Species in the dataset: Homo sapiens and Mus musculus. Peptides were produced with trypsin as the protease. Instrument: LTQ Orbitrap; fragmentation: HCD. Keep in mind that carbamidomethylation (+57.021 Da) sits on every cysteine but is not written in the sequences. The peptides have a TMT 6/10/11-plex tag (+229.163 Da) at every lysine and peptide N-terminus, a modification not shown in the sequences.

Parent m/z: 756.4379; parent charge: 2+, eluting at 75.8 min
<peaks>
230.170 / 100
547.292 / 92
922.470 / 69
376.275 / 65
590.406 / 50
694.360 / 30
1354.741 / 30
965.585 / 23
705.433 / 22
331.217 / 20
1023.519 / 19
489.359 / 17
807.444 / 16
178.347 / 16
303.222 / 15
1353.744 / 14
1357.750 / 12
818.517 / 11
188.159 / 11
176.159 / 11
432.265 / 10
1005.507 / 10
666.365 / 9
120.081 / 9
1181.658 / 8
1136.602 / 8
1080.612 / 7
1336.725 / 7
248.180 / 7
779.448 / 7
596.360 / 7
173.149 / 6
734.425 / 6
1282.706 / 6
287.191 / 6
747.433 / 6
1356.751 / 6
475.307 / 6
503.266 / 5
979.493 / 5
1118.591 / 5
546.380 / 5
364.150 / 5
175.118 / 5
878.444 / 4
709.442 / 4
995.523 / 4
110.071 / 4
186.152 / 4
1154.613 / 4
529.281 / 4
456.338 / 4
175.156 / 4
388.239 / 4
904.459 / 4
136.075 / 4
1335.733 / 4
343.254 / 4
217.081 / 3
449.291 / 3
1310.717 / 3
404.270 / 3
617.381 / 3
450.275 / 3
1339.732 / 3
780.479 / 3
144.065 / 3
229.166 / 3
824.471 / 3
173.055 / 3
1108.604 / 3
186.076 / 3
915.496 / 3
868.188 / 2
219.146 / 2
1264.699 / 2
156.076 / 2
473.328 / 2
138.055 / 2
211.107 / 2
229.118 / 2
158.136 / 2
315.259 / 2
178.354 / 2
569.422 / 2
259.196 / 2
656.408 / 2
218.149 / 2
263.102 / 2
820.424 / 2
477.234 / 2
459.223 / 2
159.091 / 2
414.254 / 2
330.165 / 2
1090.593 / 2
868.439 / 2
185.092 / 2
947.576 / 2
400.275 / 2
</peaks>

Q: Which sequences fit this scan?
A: TTDFLDTIK (99%)

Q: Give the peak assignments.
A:
Imm-F: 120.081
int. TD: 217.081
int. LD: 229.118
tag ion: 230.170
int. DF: 263.102
a1: 303.222
int. LDT: 330.165
b1: 331.217
int. TDF: 364.150
y1: 376.275
a2: 404.270
b2-H2O: 414.254
b2: 432.265
int. TDFL: 477.234
y2: 489.359
b3-H2O: 529.281
b3: 547.292
y3: 590.406
a4: 666.365
b4: 694.360
y4: 705.433
prec-H2O 2+: 747.433
a5: 779.448
b5: 807.444
y5: 818.517
b6-H2O: 904.459
b6: 922.470
y6-H2O: 947.576
y6: 965.585
a7: 995.523
b7-H2O: 1005.507
b7: 1023.519
y7: 1080.612
a8: 1108.604
b8-H2O: 1118.591
b8: 1136.602
y8: 1181.658

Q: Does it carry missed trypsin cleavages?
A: It has none.

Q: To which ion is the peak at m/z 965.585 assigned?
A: The peak at m/z 965.585 comes from y6, that is, the last 6 residues (FLDTIK), charge 1+.

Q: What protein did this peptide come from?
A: Isocitrate dehydrogenase [NADP], mitochondrial (IDH2, P48735, Homo sapiens), residues 434 to 442 (other genes whose proteins hold it: 1).

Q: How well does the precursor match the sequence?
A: Error in ppm: -2.4 (calculated m/z 756.4397).